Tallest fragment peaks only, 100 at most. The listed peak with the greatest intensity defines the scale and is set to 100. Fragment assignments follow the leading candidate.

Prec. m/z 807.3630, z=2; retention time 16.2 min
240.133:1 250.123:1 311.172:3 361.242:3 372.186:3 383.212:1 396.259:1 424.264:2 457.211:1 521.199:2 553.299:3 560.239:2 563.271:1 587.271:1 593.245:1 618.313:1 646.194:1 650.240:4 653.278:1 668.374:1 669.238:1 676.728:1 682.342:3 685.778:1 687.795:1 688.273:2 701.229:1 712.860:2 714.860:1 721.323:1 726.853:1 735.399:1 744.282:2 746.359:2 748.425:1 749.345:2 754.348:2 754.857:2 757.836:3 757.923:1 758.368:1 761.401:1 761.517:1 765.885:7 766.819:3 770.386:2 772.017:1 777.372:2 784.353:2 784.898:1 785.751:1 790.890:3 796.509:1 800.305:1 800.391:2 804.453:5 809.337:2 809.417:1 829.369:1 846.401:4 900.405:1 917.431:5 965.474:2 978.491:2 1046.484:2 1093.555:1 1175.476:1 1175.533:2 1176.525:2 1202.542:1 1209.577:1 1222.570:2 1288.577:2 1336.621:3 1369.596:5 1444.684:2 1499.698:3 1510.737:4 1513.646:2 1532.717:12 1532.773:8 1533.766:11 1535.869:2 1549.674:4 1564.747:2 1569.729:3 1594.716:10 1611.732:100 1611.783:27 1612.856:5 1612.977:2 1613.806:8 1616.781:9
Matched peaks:
804.453 → y8
650.240 → b5
361.242 → y3
1499.698 → y13
1336.621 → y12
1222.570 → y11
521.199 → b4
250.123 → a2
Match: [+57.0215]-GYNEEC[+57.0215]GDTGILTK - 40%

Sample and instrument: Protease used: trypsin. The mass spectrometer used for acquisition was timsTOF Pro.